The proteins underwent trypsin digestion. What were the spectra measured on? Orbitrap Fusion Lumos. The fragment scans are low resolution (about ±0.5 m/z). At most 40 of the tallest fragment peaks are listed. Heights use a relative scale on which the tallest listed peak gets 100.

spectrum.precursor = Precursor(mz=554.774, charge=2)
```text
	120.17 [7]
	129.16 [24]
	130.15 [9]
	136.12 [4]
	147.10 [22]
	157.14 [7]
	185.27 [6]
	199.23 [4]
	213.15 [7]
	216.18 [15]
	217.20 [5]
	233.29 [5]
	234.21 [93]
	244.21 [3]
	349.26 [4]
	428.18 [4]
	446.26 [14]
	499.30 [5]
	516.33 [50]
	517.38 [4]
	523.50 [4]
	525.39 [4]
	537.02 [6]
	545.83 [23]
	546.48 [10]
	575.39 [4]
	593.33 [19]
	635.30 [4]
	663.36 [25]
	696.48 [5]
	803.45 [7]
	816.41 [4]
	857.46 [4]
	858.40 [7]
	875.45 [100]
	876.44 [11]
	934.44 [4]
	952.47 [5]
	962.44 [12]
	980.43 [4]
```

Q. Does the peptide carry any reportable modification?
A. Modifications to report: none.

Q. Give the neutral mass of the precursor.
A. Neutral mass: 1107.533 Da; formula: (m/z − 1.00728) × 2.

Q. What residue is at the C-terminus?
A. K = lysine.

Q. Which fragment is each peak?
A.
147.10	y1
234.21	y2
349.26	y3
446.26	y4
593.33	y5
952.47	y8
516.33	b4
663.36	b5
875.45	b7
962.44	b8
216.18	y2-H2O
575.39	y5-H2O
499.30	b4-NH3
857.46	b7-H2O
858.40	b7-NH3
635.30	a5
129.16	a1 or y1-H2O
545.83	precursor-H2O++
120.17	F immonium
517.38	b4 isotope
876.44	b7 isotope

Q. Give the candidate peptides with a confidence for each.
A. RPFDFPDSK (prob. 99%)

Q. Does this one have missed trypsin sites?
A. No missed cleavages.

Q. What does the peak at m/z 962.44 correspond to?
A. m/z 962.44 corresponds to b8, i.e. the first 8 residues (RPFDFPDS), charge 1+.

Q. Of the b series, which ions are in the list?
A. b4, b5, b7 and b8.